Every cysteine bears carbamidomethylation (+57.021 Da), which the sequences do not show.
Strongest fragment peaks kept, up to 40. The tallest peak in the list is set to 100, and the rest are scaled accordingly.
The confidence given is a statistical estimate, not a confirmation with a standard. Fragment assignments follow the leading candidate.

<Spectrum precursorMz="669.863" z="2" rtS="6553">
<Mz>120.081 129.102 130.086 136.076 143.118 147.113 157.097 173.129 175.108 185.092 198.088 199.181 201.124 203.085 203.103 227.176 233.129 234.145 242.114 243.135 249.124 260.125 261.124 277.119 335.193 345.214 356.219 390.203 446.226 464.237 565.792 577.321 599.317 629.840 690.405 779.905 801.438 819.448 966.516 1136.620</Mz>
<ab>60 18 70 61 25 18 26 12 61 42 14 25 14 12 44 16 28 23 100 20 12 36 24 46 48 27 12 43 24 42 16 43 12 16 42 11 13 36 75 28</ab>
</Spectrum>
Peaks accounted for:
m/z 120.081: imm(F)
m/z 129.102: y1-H2O
m/z 130.086: y1-NH3
m/z 147.113: y1
m/z 175.108: a2
m/z 185.092: b2-H2O
m/z 199.181: int(LL-CO)
m/z 203.103: b2
m/z 227.176: int(LL)
m/z 234.145: y2
m/z 242.114: b3-H2O
m/z 243.135: int(EL)
m/z 249.124: int(FE-CO)
m/z 260.125: b3
m/z 277.119: int(FE)
m/z 335.193: y3
m/z 356.219: int(ELL)
m/z 390.203: int(IFE)
m/z 446.226: y4-H2O
m/z 464.237: y4
m/z 577.321: y5
m/z 690.405: y6
m/z 801.438: y7-H2O
m/z 819.448: y7
m/z 966.516: y8
m/z 1136.620: y10
Best hit: TTGIFELLETSK
Reliability: near certain
Modified residues: none | Elemental formula: C60H99N13O21 | Calculated monoisotopic mass: 1337.7078 Da | Intensity explained: 77% | Backbone bonds with an ion: 10 of 11 | Species: Fusobacterium nucleatum

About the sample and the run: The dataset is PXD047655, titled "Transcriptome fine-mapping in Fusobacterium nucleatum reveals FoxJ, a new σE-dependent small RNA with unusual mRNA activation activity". Sample from Fusobacterium nucleatum subsp. nucleatum ATCC 23726. Recorded for this sample: strain: ATCC 23726; material: cells; genome: NZ_CP028109.1. The protease here was trypsin. How were the spectra acquired? On Orbitrap Fusion, using HCD.